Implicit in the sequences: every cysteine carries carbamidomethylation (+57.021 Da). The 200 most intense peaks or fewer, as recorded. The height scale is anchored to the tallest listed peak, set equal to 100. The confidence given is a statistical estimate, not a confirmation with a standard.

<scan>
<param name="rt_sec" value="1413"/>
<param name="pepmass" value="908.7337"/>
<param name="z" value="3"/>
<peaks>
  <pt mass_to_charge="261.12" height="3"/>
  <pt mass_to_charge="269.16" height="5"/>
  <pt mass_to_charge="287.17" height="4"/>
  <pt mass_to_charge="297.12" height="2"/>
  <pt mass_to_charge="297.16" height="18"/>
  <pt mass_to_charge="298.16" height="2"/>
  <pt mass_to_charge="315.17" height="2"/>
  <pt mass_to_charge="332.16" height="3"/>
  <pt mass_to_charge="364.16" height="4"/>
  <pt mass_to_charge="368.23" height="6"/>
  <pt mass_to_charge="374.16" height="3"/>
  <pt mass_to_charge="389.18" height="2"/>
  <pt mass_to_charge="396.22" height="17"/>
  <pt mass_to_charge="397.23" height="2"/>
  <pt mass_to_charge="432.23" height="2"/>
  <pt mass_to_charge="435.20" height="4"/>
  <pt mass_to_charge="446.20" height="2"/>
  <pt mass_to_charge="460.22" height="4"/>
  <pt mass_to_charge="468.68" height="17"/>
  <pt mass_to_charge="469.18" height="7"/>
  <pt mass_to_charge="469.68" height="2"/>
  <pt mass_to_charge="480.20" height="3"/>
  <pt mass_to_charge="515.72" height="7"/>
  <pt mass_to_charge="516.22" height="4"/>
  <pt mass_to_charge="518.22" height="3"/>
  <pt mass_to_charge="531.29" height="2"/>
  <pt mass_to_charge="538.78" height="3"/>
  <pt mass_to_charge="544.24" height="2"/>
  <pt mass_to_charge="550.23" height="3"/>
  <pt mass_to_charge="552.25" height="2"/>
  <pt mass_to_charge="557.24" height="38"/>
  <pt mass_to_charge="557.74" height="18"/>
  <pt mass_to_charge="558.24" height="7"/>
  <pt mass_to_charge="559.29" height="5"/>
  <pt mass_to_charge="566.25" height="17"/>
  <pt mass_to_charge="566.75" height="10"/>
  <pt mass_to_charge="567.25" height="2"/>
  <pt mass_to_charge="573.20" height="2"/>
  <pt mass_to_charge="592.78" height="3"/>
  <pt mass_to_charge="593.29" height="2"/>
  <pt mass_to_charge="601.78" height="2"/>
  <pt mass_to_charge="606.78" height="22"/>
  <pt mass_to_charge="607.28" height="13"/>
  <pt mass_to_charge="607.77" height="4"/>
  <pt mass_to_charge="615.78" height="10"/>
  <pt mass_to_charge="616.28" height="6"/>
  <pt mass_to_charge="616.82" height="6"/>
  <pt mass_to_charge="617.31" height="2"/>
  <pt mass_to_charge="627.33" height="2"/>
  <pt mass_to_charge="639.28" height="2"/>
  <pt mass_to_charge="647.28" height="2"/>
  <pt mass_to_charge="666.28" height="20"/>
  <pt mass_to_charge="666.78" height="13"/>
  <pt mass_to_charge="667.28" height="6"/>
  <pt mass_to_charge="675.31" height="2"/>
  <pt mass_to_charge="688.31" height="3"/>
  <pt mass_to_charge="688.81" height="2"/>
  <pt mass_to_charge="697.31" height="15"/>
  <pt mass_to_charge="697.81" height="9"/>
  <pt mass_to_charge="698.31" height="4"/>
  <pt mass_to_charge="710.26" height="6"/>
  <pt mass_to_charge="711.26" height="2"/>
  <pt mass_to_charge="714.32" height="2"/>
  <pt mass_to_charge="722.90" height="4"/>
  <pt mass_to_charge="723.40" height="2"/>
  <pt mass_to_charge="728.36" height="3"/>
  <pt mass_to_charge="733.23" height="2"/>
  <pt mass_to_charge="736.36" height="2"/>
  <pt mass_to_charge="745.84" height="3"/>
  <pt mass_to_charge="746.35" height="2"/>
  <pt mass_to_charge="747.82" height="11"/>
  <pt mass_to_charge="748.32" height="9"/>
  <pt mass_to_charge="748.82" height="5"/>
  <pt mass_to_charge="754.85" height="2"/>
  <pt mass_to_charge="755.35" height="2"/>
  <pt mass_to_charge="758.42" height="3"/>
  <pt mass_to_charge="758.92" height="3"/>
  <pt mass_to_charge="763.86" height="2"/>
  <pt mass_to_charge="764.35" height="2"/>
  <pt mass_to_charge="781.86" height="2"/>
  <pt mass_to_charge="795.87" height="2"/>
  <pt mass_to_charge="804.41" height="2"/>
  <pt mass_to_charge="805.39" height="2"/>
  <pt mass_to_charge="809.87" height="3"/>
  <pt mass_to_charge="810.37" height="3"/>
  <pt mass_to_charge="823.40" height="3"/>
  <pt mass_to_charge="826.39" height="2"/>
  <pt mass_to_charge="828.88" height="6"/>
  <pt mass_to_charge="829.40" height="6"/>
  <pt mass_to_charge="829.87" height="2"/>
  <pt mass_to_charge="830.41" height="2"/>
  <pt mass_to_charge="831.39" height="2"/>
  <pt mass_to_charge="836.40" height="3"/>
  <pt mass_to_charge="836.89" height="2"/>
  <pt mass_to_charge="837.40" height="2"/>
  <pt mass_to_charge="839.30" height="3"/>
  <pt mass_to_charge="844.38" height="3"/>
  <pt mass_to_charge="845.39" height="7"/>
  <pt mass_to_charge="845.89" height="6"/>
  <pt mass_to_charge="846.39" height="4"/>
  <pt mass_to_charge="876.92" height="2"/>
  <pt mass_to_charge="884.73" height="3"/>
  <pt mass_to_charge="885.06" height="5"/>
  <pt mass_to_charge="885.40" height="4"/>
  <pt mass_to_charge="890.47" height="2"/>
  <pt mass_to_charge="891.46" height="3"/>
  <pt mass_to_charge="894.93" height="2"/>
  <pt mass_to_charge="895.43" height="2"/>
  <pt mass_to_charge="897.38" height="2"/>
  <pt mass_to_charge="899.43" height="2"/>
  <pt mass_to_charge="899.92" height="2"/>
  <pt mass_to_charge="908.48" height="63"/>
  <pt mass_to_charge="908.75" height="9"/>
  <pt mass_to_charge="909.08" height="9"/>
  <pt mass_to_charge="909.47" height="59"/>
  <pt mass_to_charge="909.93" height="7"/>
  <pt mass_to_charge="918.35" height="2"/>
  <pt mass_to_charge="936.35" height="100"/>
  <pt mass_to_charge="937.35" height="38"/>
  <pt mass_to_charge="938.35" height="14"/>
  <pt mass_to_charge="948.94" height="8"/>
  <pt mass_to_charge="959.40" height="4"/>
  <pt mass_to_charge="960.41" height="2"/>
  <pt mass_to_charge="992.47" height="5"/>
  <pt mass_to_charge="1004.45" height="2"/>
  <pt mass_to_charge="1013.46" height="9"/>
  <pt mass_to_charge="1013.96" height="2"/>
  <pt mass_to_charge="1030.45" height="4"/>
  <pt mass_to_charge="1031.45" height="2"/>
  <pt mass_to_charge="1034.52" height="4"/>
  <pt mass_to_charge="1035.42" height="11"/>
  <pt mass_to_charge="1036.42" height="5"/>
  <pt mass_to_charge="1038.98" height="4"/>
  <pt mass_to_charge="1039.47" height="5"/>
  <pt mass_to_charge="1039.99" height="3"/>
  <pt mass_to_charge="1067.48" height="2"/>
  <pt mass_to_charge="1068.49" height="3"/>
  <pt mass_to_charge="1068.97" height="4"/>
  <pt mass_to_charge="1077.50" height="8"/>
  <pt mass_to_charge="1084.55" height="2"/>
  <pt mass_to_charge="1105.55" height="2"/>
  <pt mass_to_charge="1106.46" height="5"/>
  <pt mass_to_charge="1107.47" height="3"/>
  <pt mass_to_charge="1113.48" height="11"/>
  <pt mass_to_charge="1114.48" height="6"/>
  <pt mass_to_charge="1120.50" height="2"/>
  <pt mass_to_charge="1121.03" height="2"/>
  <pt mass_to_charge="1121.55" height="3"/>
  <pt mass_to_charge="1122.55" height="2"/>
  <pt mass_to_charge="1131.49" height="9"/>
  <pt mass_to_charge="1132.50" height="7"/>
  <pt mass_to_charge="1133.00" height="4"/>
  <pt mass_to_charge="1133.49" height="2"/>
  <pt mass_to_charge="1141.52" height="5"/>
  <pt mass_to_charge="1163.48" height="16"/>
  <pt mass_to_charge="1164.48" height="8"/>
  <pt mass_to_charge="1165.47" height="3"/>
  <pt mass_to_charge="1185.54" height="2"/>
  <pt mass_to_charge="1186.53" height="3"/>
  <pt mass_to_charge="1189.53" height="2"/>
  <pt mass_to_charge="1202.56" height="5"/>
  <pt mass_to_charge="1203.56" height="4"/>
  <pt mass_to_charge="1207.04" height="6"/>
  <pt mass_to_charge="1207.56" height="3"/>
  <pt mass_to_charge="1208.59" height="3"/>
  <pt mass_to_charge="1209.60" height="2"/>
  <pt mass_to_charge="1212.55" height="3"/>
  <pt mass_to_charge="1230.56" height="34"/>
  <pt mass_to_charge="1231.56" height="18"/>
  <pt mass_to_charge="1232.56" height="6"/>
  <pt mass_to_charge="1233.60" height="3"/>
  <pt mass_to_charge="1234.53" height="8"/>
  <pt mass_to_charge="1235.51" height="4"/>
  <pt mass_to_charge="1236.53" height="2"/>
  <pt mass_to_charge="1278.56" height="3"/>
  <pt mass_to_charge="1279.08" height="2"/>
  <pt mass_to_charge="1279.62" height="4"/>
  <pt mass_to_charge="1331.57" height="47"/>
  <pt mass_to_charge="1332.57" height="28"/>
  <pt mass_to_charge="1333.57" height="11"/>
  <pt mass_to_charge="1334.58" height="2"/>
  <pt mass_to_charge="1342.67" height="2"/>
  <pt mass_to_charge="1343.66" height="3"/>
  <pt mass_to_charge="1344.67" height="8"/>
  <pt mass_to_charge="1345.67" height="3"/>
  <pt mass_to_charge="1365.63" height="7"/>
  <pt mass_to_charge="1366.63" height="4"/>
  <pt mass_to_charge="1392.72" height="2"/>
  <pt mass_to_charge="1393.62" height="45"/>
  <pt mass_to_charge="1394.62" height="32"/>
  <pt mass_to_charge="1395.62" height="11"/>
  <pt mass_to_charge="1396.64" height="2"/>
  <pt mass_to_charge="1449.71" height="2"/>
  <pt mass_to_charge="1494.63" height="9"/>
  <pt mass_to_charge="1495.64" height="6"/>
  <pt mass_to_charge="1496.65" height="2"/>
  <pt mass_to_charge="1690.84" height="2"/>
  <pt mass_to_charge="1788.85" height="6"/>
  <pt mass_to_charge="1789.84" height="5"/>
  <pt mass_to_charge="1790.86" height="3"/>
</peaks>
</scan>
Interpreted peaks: 364.16 y_3; 435.20 y_4; 550.23 y_5; 710.26 y_6; 839.30 y_7; 936.35 y_8; 468.68 y_8²⁺; 1035.42 y_9; 518.22 y_9²⁺; 1106.46 y_10; 1163.48 y_11; 1234.53 y_12; 1331.57 y_13; 666.28 y_13²⁺; 1494.63 y_14; 747.82 y_14²⁺; 374.16 b_3; 844.38 b_7; 959.40 b_8; 480.20 b_8²⁺; 1030.45 b_9; 515.72 b_9²⁺; 1131.49 b_10; 566.25 b_10²⁺; 1230.56 b_11; 615.78 b_11²⁺; 1393.62 b_12; 697.31 b_12²⁺; 745.84 b_13²⁺; 809.87 b_15²⁺; 845.39 b_16²⁺; 1788.85 b_17; 894.93 b_17²⁺; 918.35 y_8-H2O; 1113.48 b_10-H2O; 557.24 b_10-H2O²⁺; 1212.55 b_11-H2O; 606.78 b_11-H2O²⁺; 688.31 b_12-H2O²⁺; 1202.56 a_11; 1365.63 a_12; 261.12 internal YP; 297.16 internal PAGA; 332.16 internal YPA; 389.18 internal YPAG; 396.22 internal PAGAV; 573.20 internal PECDA; 733.23 internal PECDAC; 298.16 internal PAGA+i; 397.23 internal PAGAV+i; 469.18 y_8²⁺+i; 469.68 y_8²⁺+2i; 516.22 b_9²⁺+i; 557.74 b_10-H2O²⁺+i; 558.24 b_10-H2O²⁺+2i; 566.75 b_10²⁺+i; 567.25 b_10²⁺+2i; 607.28 b_11-H2O²⁺+i; 616.28 b_11²⁺+i; 666.78 y_13²⁺+i; 667.28 y_13²⁺+2i; 688.81 b_12-H2O²⁺+i; 697.81 b_12²⁺+i; 698.31 b_12²⁺+2i; 711.26 y_6+i; 746.35 b_13²⁺+i; 748.32 y_14²⁺+i; 748.82 y_14²⁺+2i; 810.37 b_15²⁺+i; 845.89 b_16²⁺+i; 846.39 b_16²⁺+2i; 895.43 b_17²⁺+i; 937.35 y_8+i; 938.35 y_8+2i; 960.41 b_8+i; 1031.45 b_9+i; 1036.42 y_9+i; 1114.48 b_10-H2O+i; 1132.50 b_10+i; 1164.48 y_11+i; 1165.47 y_11+2i; 1203.56 a_11+i; 1231.56 b_11+i; 1232.56 b_11+2i; 1332.57 y_13+i; 1333.57 y_13+2i; 1334.58 y_13+3i; 1366.63 a_12+i; 1394.62 b_12+i; 1395.62 b_12+2i; 1495.64 y_14+i; 1496.65 y_14+2i
Likeliest peptide: CGRPPFEDATVYPAGAVPECDACGK [firm, 99%]
Elemental formula: C115H174N32O39S3
Matched intensity: 67%
Protein match: NAD-dependent protein deacylase (cobB, Q1D737)
Location: 125-149
Order not fixed by the main ion series: C1-R3, P4-E7, C23-K25

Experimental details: The sample under study is from Myxococcus xanthus DK 1622. Enzymatic digestion was performed using trypsin. Instrument and fragmentation method: Orbitrap Exploris 480, HCD.